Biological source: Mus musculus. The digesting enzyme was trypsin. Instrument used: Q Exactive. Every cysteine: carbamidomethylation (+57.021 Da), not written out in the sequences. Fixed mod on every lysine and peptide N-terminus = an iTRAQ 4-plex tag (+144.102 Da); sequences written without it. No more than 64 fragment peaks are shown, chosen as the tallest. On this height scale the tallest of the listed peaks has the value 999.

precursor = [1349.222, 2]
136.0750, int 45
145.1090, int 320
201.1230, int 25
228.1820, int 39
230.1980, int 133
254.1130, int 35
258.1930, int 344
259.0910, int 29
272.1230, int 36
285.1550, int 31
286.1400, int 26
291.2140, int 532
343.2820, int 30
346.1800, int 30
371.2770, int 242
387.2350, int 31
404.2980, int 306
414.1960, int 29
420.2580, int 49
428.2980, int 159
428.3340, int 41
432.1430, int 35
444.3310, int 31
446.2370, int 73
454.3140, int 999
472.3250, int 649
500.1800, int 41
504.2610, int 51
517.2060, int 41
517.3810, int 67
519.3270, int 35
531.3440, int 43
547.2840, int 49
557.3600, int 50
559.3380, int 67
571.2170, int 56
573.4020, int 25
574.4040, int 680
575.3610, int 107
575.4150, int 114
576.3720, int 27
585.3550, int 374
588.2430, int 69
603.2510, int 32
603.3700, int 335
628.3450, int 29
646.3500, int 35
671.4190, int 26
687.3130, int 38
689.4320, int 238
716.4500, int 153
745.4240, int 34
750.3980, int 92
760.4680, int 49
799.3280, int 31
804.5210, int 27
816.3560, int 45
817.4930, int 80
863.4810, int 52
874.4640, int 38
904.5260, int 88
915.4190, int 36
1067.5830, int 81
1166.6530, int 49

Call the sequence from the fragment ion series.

The precursor is at m/z 1349.222, its charge is 2+, and its neutral mass is 2696.429 Da.

y series (read from the C-terminus; start 19.018, water plus a proton):
y1 291.2140: +272.1962 = K(+144.10)
y2 404.2980: +113.0840 = L/I
y3 517.3810: +113.0830 = L/I
y4 574.4040: +57.0230 = G
y5 689.4320: +115.0280 = tentatively D
y6 760.4680: +71.0360 = A
y7 817.4930: +57.0250 = G
y8 904.5260: +87.0330 = S
y9 1067.5830: +163.0570 = Y
y10 1166.6530: +99.0700 = V
Gap between the last y ion and the whole peptide (MH+): 1530.78 = a stretch of undetermined residues

The b series is read from the N-terminus and starts from a proton (1.007):
b1 258.1930: +257.1857 = L/I with the terminal +144.10
b2 371.2770: +113.0840 = L/I
b3 472.3250: +101.0480 = T
b4 603.3700: +131.0450 = M
b5 716.4500: +113.0800 = L/I

From b 716.4500, y 1166.6530 and the neutral mass: 815.34 = a stretch of undetermined residues

So far the sequence reads LLTML{815.34}VYSGA{115.0280}GLLK, with masses in place of the unread parts. Mass does not tell L from I, so L stands for either.

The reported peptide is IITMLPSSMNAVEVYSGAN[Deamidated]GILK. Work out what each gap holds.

PSSMNAVE accounts for the 815.34 gap (calc. 815.348).
N[Deamidated] accounts for the 115.0280 gap (calc. 115.027).
Peptide mass: 2696.437 Da (calculated).

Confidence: 99%
Assignments: immonium Y at 136.0750; cleaved tag at 145.1090; a1 at 230.1980; internal PSS-H2O at 254.1130; b1 at 258.1930; internal PSS at 272.1230; internal NAV at 285.1550; internal N[Deamidated]GI at 286.1400; y1 at 291.2140; a2 at 343.2820; internal ITM at 346.1800; b2 at 371.2770; y2 at 404.2980; internal NAVE at 414.1960; a3 at 444.3310; b3-H2O at 454.3140; b3 at 472.3250; internal PSSMN at 517.2060; y3 at 517.3810; y4 at 574.4040; b4-H2O at 585.3550; internal PSSMNA at 588.2430; b4 at 603.3700; y5 at 689.4320; b5 at 716.4500; y6 at 760.4680; y7 at 817.4930; y8 at 904.5260; y9 at 1067.5830; y10 at 1166.6530